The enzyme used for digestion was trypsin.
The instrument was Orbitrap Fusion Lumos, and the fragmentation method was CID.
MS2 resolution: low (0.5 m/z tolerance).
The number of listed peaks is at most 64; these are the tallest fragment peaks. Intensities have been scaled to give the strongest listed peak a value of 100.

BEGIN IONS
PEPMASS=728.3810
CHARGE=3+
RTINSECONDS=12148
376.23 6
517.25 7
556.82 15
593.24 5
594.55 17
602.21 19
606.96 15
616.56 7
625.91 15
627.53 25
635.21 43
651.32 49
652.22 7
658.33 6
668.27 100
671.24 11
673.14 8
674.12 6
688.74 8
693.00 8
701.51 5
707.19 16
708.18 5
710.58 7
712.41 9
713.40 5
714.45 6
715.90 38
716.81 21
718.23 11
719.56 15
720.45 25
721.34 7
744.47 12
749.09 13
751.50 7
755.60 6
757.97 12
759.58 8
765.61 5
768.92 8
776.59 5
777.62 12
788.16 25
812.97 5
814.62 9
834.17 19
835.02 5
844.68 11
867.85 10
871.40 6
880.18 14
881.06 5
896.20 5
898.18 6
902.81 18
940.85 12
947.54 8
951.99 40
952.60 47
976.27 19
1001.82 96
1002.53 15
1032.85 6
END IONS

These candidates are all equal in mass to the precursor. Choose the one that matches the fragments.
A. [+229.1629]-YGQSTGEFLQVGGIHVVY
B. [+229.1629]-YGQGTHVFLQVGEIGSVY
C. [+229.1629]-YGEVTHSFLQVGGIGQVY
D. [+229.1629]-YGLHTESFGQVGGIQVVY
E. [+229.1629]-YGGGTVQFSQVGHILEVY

[+229.1629]-YGQSTGEFLQVGGIHVVY, choice A. Count of matched b and y ions: 10 for A, 7 for B, 5 for C, 6 for D and 6 for E.

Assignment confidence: 99%
Interpreted peaks:
* 1001.82 = b17++
* 951.99 = b16++
* 720.45 = b11++
* 834.17 = b14++
* 902.81 = b15++
* 606.96 = b9++
* 749.09 = b12++
* 744.47 = y7
* 777.62 = b13++
* 867.85 = y16++
* 616.56 = y11++
* 517.25 = y4
* 896.20 = y17++